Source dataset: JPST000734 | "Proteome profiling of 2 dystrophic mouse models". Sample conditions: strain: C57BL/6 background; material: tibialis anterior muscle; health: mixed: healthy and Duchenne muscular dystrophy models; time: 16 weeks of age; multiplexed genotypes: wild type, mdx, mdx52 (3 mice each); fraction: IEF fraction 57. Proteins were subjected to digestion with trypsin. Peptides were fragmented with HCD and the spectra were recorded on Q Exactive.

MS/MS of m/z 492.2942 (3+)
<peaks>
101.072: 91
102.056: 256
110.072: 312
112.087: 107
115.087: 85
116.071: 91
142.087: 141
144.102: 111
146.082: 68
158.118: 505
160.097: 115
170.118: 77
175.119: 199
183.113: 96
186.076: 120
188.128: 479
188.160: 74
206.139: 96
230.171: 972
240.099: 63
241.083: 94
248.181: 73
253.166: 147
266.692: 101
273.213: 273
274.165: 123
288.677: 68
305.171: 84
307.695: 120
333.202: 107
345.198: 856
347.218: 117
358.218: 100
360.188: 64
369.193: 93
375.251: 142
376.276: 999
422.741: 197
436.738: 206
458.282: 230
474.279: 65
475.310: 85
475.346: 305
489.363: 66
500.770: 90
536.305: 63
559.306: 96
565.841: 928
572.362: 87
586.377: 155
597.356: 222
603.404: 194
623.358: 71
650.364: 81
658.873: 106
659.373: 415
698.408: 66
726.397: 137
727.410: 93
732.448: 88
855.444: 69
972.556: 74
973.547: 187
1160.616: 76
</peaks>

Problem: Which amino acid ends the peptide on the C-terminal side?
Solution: Lysine, K.

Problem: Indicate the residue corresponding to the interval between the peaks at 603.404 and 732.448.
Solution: The gap is 129.044, which matches glutamate (E), residue mass 129.043.

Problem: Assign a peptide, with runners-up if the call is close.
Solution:
1) (+229.16)-DLREEQVK(+229.16): almost certain, 99%

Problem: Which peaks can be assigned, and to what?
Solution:
- y1, 376.276
- cleaved tag, 230.171
- y7++, 565.841
- b1, 345.198
- y2, 475.346
- immonium E, 102.056
- b2, 458.282
- b3-NH3, 597.356
- b5++, 436.738
- y3, 603.404
- b4-NH3, 726.397
- b3++, 307.695
- immonium R-NH3, 112.087
- y4-NH3++, 358.218
- immonium Q, 101.072
- b6++, 500.770
- y4, 732.448
- b5-NH3, 855.444

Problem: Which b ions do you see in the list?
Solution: b1, b2, b3, b5 and b6.